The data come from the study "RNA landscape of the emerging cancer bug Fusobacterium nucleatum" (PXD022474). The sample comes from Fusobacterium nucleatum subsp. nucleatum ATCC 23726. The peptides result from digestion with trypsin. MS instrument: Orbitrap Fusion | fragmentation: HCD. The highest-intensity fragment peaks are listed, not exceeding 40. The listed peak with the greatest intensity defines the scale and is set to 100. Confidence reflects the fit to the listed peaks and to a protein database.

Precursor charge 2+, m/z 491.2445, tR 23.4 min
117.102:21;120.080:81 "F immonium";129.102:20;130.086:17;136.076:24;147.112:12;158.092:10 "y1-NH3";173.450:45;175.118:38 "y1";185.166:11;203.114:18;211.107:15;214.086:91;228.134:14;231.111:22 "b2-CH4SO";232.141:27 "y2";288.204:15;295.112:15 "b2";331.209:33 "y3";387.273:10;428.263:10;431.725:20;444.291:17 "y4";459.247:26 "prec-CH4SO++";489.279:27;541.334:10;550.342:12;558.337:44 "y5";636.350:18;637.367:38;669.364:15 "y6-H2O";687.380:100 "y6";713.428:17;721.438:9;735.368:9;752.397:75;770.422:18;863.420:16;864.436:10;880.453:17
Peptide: FM[Oxidation]ENIVGR 99%
Monoisotopic mass: 980.4750 Da
Precursor mass error: -0.5 ppm
Cleavages seen: 6 of 7
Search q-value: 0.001
Source protein: Metal-dependent carboxypeptidase (taq, D5RE17)
Taxon: Fusobacterium nucleatum
Residues whose order the peaks leave open: F1-M2
Probably co-isolated: VQDSYVLR [z=2] - 228.134 [b2], 288.204 [y2], 387.273 [y3], 637.367 [y5], 752.397 [y6], 880.453 [y7]